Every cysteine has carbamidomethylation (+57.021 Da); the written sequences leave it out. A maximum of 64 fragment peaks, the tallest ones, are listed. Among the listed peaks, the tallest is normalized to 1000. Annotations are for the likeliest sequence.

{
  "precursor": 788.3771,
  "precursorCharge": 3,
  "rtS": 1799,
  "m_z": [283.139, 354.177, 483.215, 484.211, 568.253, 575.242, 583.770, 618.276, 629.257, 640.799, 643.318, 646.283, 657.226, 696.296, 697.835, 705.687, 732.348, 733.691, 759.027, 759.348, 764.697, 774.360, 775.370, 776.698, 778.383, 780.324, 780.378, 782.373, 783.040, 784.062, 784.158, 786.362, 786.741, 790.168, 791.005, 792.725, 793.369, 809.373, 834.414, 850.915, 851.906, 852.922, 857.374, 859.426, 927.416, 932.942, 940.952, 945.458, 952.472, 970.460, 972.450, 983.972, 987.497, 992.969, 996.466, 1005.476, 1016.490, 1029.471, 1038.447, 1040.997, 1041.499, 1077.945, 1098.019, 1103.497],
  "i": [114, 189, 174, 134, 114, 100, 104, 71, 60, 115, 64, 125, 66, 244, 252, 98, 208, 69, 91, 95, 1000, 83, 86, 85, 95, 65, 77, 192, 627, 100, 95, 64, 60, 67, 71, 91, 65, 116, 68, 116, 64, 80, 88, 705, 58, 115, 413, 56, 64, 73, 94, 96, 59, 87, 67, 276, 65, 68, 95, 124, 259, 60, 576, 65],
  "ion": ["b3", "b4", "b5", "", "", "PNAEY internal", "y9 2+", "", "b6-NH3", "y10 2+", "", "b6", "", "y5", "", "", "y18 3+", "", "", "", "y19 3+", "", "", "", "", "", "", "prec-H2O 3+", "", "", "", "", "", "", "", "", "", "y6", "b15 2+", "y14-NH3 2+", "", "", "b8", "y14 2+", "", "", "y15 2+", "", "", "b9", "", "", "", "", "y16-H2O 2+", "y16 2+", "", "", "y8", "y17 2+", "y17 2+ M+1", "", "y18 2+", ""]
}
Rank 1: APNAEYPNIINKNDIENYDR
Posterior probability: 0.99
Share of listed intensity explained: 59% | Bonds covered: 13 of 19 | Observed mass: 2362.109 Da | Order not fixed by the main ion series: P7-N8, N13-D14, E16-R20

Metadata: In terms of species, the sample is from Flavobacterium sp. F52. Conditions of this sample: strain: DSM2064 (UW101); material: whole cells; medium: minimal A medium with glucose. Proteins were cut into peptides with trypsin. Instrument of acquisition: Orbitrap Fusion.